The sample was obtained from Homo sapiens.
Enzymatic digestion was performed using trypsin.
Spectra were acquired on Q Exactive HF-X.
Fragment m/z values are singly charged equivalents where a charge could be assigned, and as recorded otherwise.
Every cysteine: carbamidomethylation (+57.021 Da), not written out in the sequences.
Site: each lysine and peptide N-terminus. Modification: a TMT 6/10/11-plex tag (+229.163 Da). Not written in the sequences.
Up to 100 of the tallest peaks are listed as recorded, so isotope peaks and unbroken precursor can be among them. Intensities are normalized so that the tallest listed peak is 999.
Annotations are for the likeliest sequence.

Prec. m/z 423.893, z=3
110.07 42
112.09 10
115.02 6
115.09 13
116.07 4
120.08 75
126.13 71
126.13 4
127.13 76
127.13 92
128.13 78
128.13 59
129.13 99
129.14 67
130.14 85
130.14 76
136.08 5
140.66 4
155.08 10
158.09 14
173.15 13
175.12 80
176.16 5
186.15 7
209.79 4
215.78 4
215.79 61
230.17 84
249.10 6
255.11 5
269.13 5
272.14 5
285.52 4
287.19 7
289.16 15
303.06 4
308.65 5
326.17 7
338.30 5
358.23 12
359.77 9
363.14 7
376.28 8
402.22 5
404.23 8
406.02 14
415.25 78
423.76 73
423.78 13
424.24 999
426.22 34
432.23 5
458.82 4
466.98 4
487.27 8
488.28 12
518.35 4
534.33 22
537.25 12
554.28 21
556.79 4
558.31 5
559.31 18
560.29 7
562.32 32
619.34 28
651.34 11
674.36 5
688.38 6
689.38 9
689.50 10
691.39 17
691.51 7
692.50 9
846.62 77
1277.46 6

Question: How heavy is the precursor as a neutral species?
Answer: The value is 1268.657 Da, the product of (m/z − 1.00728) and 3.

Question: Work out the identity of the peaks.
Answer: 175.12 y1, 289.16 y2, 426.22 y3, 554.28 y4, 651.34 y5, 326.17 y5++, 287.19 b1, 358.23 b2, 415.25 b3, 562.32 b4, 619.34 b5, 158.09 y1-NH3, 272.14 y2-NH3, 537.25 y4-NH3, 269.13 y4-NH3++, 534.33 a4, 155.08 int GP, 110.07 imm H, 112.09 imm R-NH3, 120.08 imm F, 230.17 intact tag, 126.13 reporter, 126.13 reporter, 127.13 reporter, 127.13 reporter, 128.13 reporter, 128.13 reporter, 129.13 reporter, 129.14 reporter, 130.14 reporter, 130.14 reporter

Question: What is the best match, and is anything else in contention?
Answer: GAGFGPQHNR
Reliability: very high

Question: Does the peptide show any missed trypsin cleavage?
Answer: None.